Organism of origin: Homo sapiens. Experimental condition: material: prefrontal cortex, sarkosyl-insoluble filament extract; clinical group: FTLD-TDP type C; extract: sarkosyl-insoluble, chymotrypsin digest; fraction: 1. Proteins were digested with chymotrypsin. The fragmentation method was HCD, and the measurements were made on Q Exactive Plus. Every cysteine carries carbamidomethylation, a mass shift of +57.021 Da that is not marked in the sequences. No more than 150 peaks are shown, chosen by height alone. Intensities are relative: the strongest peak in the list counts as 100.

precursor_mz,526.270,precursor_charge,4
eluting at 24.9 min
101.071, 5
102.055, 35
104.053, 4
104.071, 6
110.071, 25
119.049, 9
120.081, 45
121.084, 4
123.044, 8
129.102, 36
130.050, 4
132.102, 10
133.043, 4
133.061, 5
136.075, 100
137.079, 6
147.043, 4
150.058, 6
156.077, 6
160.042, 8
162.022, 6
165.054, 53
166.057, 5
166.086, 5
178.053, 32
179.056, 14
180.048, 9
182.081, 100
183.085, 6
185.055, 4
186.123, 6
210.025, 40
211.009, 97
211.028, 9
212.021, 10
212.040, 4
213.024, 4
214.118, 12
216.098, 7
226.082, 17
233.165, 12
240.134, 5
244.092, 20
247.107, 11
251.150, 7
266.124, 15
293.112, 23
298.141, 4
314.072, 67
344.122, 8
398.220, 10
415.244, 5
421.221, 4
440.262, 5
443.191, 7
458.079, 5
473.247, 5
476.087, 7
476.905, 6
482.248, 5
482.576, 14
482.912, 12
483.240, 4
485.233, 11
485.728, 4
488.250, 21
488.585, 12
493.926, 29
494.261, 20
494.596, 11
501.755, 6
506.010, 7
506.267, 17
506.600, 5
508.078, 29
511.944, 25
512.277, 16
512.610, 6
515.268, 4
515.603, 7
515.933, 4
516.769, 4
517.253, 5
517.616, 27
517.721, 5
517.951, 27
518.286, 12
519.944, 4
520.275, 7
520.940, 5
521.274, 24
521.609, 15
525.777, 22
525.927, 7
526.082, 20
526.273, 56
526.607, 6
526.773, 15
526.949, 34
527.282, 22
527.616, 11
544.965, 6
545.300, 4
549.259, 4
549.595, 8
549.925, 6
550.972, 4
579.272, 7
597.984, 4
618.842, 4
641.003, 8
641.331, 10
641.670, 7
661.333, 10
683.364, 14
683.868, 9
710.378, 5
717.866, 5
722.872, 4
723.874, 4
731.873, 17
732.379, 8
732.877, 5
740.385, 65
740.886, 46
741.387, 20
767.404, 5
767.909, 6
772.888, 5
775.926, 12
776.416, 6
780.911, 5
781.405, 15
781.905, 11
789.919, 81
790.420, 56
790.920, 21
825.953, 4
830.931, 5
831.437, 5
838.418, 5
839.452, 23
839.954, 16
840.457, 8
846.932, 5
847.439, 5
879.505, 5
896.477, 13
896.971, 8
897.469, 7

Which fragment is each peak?
101.071 (immonium Q) | 102.055 (immonium E) | 136.075 (immonium Y) | 137.079 (immonium Y+i) | 182.081 (y(1)) | 183.085 (y(1)+i) | 240.134 (b(2)) | 293.112 (y(2)-H2O) | 440.262 (b(7)(2+)) | 493.926 (b(12)(3+)) | 494.261 (b(12)(3+)+i) | 494.596 (b(12)(3+)+2i) | 526.273 (precursor(4+)) | 597.984 (b(15)(3+)) | 618.842 (b(10)(2+)) | 641.003 (b(16)(3+)) | 683.364 (b(11)(2+)) | 683.868 (b(11)(2+)+i) | 731.873 (b(12)-NH3(2+)) | 732.379 (b(12)-NH3(2+)+i) | 732.877 (b(12)-NH3(2+)+2i) | 740.385 (b(12)(2+)) | 740.886 (b(12)(2+)+i) | 741.387 (b(12)(2+)+2i) | 780.911 (b(13)-H2O(2+)) | 781.405 (b(13)-NH3(2+)) | 781.905 (b(13)-NH3(2+)+i) | 789.919 (b(13)(2+)) | 790.420 (b(13)(2+)+i) | 790.920 (b(13)(2+)+2i) | 839.452 (b(14)(2+)) | 839.954 (b(14)(2+)+i) | 840.457 (b(14)(2+)+2i) | 896.477 (b(15)(2+)) | 896.971 (b(15)(2+)+i) | 897.469 (b(15)(2+)+2i)

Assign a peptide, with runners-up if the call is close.
1. [-17.0265]-QKRQKQVKDNENVVNEY: almost certain, 99%